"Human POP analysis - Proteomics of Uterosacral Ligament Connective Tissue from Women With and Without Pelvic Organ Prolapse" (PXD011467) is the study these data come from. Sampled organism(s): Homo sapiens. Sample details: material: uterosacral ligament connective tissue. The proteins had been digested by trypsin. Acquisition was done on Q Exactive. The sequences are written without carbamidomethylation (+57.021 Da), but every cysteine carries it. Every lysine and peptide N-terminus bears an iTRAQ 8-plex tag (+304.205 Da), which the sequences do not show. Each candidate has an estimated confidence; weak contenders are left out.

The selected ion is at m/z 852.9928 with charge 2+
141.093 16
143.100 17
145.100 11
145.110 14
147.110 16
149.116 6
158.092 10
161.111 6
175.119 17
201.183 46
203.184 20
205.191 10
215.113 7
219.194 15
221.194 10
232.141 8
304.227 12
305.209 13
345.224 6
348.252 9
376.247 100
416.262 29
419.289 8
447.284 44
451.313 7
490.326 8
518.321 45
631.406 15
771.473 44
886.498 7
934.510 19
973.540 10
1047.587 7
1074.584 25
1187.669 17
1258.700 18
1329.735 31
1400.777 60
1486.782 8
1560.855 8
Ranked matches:
- AAAITSDILEALGR, 0.99
PTMs: only the fixed ones
Chemical formula: C67[13C]7H129N20[15N]O24
Monoisotopic mass: 1703.9725 Da
Backbone bonds with an ion: 12 of 13
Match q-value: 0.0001
Protein: Periostin (POSTN, Q15063)
Residues: 252-265
Species: Homo sapiens
Marked peaks: y1-NH3 = 158.092, y1 = 175.119, y2-NH3 = 215.113, y2 = 232.141, y3 = 345.224, a1 = 348.252, b1 = 376.247, y4 = 416.262, a2 = 419.289, b2 = 447.284, a3 = 490.326, b3 = 518.321, b4 = 631.406, y7 = 771.473, y8 = 886.498, b7 = 934.510, y9 = 973.540, b8 = 1047.587, y10 = 1074.584, y11 = 1187.669, y12 = 1258.700, y13 = 1329.735